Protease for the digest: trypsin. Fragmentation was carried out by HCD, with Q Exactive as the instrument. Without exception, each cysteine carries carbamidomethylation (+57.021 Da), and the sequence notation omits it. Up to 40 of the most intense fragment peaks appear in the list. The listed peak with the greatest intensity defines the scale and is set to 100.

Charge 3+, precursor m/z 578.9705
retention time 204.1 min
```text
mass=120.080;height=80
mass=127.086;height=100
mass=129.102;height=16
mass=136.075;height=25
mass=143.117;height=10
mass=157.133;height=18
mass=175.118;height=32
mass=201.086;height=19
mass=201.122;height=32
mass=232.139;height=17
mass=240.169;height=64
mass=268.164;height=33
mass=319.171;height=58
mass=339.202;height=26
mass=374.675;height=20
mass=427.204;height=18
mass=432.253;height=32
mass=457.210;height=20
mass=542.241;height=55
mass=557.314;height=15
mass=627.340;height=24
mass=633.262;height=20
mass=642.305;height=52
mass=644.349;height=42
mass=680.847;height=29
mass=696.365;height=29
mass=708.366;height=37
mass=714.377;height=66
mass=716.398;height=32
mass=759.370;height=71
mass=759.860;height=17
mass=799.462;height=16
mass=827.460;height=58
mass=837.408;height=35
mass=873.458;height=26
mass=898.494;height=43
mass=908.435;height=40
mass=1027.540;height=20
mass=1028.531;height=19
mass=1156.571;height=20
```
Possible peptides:
- RLLEDSLAEEFLSGR [0.99]
Formula: C75H123N21O26
Monoisotopic mass: 1733.8948 Da
Bonds covered: 10 of 14
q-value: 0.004
Specificity: one end was not made by the enzyme
Order taken from the database: R1-D5
Annotation: 120.080 is Imm-F; 127.086 is b2-NH3^2; 175.118 is y1; 201.086 is int(AE); 201.122 is int(SL); 232.139 is y2; 319.171 is y3; 432.253 is y4; 627.340 is b5; 696.365 is b6-H2O; 708.366 is y6; 714.377 is b6; 799.462 is a7; 827.460 is b7; 837.408 is y7; 898.494 is b8; 908.435 is y8; 1027.540 is b9; 1156.571 is b10